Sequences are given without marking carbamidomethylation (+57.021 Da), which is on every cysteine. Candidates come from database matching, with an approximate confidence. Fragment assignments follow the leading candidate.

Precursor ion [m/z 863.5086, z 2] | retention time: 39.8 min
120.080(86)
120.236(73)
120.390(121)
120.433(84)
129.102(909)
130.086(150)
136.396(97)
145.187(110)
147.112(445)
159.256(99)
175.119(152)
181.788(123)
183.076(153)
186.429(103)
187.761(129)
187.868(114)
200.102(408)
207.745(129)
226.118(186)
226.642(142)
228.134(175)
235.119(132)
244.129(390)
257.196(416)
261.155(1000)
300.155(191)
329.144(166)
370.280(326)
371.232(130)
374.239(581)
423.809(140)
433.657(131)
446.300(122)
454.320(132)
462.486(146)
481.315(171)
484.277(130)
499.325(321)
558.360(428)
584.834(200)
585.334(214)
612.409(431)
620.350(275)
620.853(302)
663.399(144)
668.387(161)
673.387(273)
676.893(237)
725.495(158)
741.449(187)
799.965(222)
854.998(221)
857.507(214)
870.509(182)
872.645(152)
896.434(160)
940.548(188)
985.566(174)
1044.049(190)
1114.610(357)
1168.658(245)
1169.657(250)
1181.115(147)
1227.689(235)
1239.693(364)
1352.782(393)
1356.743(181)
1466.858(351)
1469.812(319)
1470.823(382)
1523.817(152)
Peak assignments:
147.112 → y1 +K
261.155 → y2 +N
374.239 → y3 +L
558.360 → y5 +AI
673.387 → y6 +D
857.507 → y8 +AL
985.566 → y9 +Q
1114.610 → y10 +E
1227.689 → y11 +I
1356.743 → y12 +E
1469.812 → y13 +L
257.196 → b2 +KK
370.280 → b3 +L
499.325 → b4 +E
612.409 → b5 +I
741.449 → b6 +E
940.548 → b8 +QA
1168.658 → b10 +LD
584.834 → b10++
1239.693 → b11 +A
620.350 → b11++
1352.782 → b12 +I
676.893 → b12++
129.102 → y1-H2O
130.086 → y1-NH3
244.129 → y2-NH3
484.277 → y9-H2O++
481.315 → b4-H2O
854.998 → parent-NH3++
200.102 → internal-QA
228.134 → internal-LN
300.155 → internal-ALD
329.144 → internal-EQA
585.334 → b10++ M+1
620.853 → b11++ M+1
1169.657 → b10 M+1
1470.823 → y13 M+1
First choice: KKLEIEQALDAILNK (secure)
Mass error: -0.6 ppm
Matched intensity: 71%
Bonds covered: 13 of 14
Residues whose order the peaks leave open: none

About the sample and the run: Protease: trypsin. Data were collected on Orbitrap Fusion.